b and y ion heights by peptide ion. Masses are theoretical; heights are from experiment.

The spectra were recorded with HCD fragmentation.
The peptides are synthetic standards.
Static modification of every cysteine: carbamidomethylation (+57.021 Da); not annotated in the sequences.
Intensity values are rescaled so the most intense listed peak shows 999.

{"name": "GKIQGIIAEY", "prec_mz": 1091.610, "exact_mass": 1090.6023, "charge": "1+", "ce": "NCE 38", "MZ": [182.081, 186.124, 299.208, 311.124, 427.266, 484.288, 495.245, 597.372, 710.456], "y": [58, 999, 559, 27, 183, 346, 26, 232, 39], "assignment": ["y1", "b2", "b3", "y2", "b4", "b5", "y4", "b6", "b7"]}

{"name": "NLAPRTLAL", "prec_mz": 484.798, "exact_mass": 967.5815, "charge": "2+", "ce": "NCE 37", "MZ": [132.102, 203.139, 228.134, 299.171, 335.716, 552.325, 573.372, 670.425, 741.462, 766.457, 837.494, 854.546], "y": [135, 64, 336, 122, 15, 9, 47, 999, 856, 34, 33, 35], "assignment": ["y1", "y2", "b2", "b3", "y6++", "b5", "y5", "y6", "y7", "b7", "b8", "y8"]}

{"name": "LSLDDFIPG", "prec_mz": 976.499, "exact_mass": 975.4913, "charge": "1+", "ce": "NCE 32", "MZ": [173.092, 201.123, 286.176, 314.207, 429.234, 544.261, 691.330, 804.414], "y": [617, 784, 177, 193, 483, 581, 999, 117], "assignment": ["y2", "b2", "y3", "b3", "b4", "b5", "b6", "b7"]}

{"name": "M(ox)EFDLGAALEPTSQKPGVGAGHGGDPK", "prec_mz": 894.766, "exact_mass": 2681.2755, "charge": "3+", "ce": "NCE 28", "MZ": [147.113, 244.166, 277.085, 424.154, 473.235, 524.762, 539.181, 588.810, 610.294, 652.265, 652.839, 667.316, 696.355, 709.286, 738.353, 780.323, 795.405, 851.360, 859.926, 866.417, 894.443, 894.927, 916.469, 951.987, 964.444, 987.506, 1008.491, 1016.016, 1048.517, 1072.558, 1093.487, 1130.072, 1176.612, 1203.606, 1220.066, 1589.803, 1788.847], "y": [62, 999, 518, 409, 64, 21, 566, 35, 19, 212, 19, 23, 28, 71, 75, 124, 859, 159, 235, 94, 594, 650, 317, 432, 66, 175, 165, 861, 457, 269, 85, 287, 50, 283, 167, 114, 28], "assignment": ["y1", "y2", "b2", "b3", "y5", "y12++", "b4", "y13++", "y6", "b5", "y14++", "y7", "y15++", "b6", "y8", "b7", "y17++", "b8", "y18++", "b16++", "y10", "b17++", "y19++", "y20++", "b9", "y21++", "b20++", "y22++", "y12", "y23++", "b10", "y24++", "y13", "y25++", "b25++", "y17", "b17"]}

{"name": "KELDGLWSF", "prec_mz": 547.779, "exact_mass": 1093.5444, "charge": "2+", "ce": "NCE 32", "MZ": [166.086, 253.118, 258.145, 371.229, 421.724, 439.198, 465.240, 486.256, 543.277, 656.361, 842.441, 929.473], "y": [999, 804, 58, 125, 29, 41, 16, 123, 104, 544, 315, 173], "assignment": ["y1", "y2", "b2", "b3", "b7++", "y3", "b8++", "b4", "b5", "b6", "b7", "b8"]}

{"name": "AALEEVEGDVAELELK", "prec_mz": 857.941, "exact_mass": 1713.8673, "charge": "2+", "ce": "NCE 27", "MZ": [143.081, 147.113, 256.166, 260.197, 385.208, 389.239, 487.264, 502.324, 514.251, 551.785, 601.319, 613.319, 631.366, 665.840, 702.403, 730.362, 742.362, 786.904, 799.383, 801.472, 822.422, 914.410, 916.499, 973.520, 1013.479, 1102.563, 1201.631, 1213.558, 1326.642, 1330.674, 1455.685, 1459.716, 1572.800], "y": [64, 54, 309, 152, 270, 148, 8, 205, 387, 7, 17, 287, 143, 10, 255, 28, 120, 46, 23, 143, 6, 65, 147, 843, 43, 999, 519, 23, 12, 365, 10, 170, 14], "assignment": ["b2", "y1", "b3", "y2", "b4", "y3", "y9++", "y4", "b5", "y10++", "y11++", "b6", "y5", "y12++", "y6", "y13++", "b7", "y14++", "b8", "y7", "y15++", "b9", "y8", "y9", "b10", "y10", "y11", "b12", "b13", "y12", "b14", "y13", "y14"]}

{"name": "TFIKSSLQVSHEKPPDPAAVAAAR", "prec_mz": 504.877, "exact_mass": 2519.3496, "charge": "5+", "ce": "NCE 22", "MZ": [159.100, 175.119, 194.619, 244.153, 246.156, 249.123, 279.672, 317.193, 363.716, 388.230, 389.229, 453.258, 477.256, 487.299, 558.336, 598.984, 631.335, 655.014, 678.693, 679.359, 711.716, 726.426, 735.395, 897.973], "y": [30, 24, 130, 59, 123, 43, 12, 350, 31, 579, 110, 11, 11, 69, 59, 49, 31, 125, 999, 564, 467, 24, 58, 16], "assignment": ["y3++", "y1", "y4++", "y5++", "y2", "b2", "y6++", "y3", "y8++", "y4", "b7++", "b8++", "y14+++", "y5", "y6", "b16+++", "b17+++", "b18+++", "b19+++", "b12++", "b20+++", "y8", "b21+++", "b16++"]}

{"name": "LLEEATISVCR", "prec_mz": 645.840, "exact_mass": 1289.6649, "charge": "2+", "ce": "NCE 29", "MZ": [175.119, 227.175, 317.671, 335.150, 356.218, 368.195, 434.218, 485.261, 521.250, 532.756, 556.298, 589.298, 634.334, 657.345, 735.382, 806.419, 935.461, 1064.504, 1177.588], "y": [76, 513, 5, 112, 144, 5, 124, 73, 669, 9, 31, 16, 377, 32, 701, 614, 573, 999, 92], "assignment": ["y1", "b2", "y5++", "y2", "b3", "y6++", "y3", "b4", "y4", "y9++", "b5", "y10++", "y5", "b6", "y6", "y7", "y8", "y9", "y10"]}